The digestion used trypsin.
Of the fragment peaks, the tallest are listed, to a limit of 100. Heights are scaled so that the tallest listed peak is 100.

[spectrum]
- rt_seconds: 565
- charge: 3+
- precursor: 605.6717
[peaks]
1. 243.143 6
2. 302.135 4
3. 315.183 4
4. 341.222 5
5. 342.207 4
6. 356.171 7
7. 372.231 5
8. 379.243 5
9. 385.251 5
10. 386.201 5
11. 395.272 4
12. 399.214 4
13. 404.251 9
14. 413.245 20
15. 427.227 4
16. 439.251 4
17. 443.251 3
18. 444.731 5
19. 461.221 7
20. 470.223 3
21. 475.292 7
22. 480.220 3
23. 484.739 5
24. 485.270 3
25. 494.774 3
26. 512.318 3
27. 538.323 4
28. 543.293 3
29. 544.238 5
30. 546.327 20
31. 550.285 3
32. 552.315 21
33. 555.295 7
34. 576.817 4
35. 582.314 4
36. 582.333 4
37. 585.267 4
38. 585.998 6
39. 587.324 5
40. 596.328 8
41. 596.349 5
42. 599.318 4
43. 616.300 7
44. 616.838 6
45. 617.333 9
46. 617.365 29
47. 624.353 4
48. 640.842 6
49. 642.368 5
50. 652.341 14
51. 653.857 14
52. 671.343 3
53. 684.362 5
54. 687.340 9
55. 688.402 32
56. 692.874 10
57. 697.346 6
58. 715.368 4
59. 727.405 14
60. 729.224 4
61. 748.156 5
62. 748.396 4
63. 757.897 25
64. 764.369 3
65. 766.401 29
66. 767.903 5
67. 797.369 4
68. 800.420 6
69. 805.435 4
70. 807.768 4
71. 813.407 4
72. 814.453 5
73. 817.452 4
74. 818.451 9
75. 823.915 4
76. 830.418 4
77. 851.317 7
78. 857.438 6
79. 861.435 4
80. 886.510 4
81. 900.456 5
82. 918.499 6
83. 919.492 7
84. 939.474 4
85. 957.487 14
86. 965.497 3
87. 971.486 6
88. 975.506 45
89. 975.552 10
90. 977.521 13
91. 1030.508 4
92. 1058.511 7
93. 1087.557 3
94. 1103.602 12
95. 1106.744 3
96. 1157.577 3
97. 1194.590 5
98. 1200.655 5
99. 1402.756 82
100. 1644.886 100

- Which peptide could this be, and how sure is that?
  AVLEVAEKGTEAAAATGVK
Confidence: confident

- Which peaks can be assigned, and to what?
    302.135 int. TEA
  404.251 y4
  413.245 b4
  475.292 y5
  512.318 b5
  543.293 y12-18(2+)
  546.327 y6
  552.315 y12(2+)
  555.295 b11-18(2+)
  616.838 y13(2+)
  617.365 y7
  652.341 y14(2+)
  688.402 y8
  692.874 y15-18(2+)
  748.396 b16-17(2+)
  757.897 y16-17(2+)
  766.401 y16(2+)
  800.420 y9-17
  817.452 y9
  918.499 y10
  957.487 y11-18
  975.506 y11
  1103.602 y12
  1402.756 y15
  1644.886 y17

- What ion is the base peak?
  That peak, m/z 1644.886, is y17: the last 17 residues (LEVAEKGTEAAAATGVK), charge 1+.

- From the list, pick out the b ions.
  b4 and b5.